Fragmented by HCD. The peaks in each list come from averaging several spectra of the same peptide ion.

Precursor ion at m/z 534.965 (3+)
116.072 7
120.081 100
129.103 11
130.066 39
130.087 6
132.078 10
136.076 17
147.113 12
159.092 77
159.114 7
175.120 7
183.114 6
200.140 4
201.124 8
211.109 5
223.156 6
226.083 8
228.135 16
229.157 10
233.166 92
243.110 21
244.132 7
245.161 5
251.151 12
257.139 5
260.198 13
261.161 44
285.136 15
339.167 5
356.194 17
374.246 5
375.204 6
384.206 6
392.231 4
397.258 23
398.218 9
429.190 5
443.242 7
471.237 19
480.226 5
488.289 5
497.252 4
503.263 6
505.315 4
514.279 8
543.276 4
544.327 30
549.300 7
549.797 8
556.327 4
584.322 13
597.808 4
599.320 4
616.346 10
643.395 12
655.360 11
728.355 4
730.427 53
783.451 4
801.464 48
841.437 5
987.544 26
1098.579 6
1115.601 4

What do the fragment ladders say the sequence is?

The precursor's neutral mass is 1601.873 Da, given m/z 534.965 and charge 3+.

y ions: C-terminus first, starting mass water plus a proton (19.018):
y1 147.113: +128.095 = K
y2 260.198: +113.085 = L/I
y3 397.258: +137.060 = H
y4 544.327: +147.069 = F
y5 643.395: +99.068 = V
y6 730.427: +87.032 = S
y7 801.464: +71.037 = A
y8 987.544: +186.080 = W
y9 1115.601: +128.057 = Q
Gap between the last y ion and the whole peptide (MH+): 487.28 = an unresolved gap

b series, reading in from the N-terminus, initial value a proton (1.007):
b2 261.161: +260.154 = a gap that fits F + L/I (order open)
b3 374.246: +113.085 = L/I
b4 488.289: +114.043 = N
b5 616.346: +128.057 = Q

Putting the steps together: (260.154 Da)LNQWASVFHLK. This is not a full sequence. Read L as L or I.

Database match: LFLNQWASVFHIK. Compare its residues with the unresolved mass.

260.154 Da is LF, whose residues add up to 260.152.
Whole peptide: calculated 1601.872 Da, measured 1601.873.

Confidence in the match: confident, 99%
Interpreted peaks:
ion	m/z
Imm-F	120.081
y(1)-H2O+	129.103
y(1)-NH3+	130.087
y(1)+	147.113
Imm-W	159.092
internal LN-CO	200.140
internal HI-CO	223.156
internal LN	228.135
a(2)+	233.166
internal NQ	243.110
internal HI	251.151
internal FH-CO	257.139
y(2)+	260.198
b(2)+	261.161
internal FH	285.136
internal LNQ	356.194
b(3)+	374.246
internal FLN	375.204
internal VFH	384.206
y(7)-H2O++	392.231
y(3)+	397.258
internal FHI	398.218
internal NQW	429.190
internal SVFH	471.237
b(4)+	488.289
internal FLNQ	503.263
y(4)+	544.327
y(9)-H2O++	549.300
y(9)-NH3++	549.797
b(5)-NH3+	599.320
b(5)+	616.346
y(5)+	643.395
y(6)+	730.427
y(7)-H2O+	783.451
y(7)+	801.464
y(8)+	987.544
y(9)-NH3+	1098.579
y(9)+	1115.601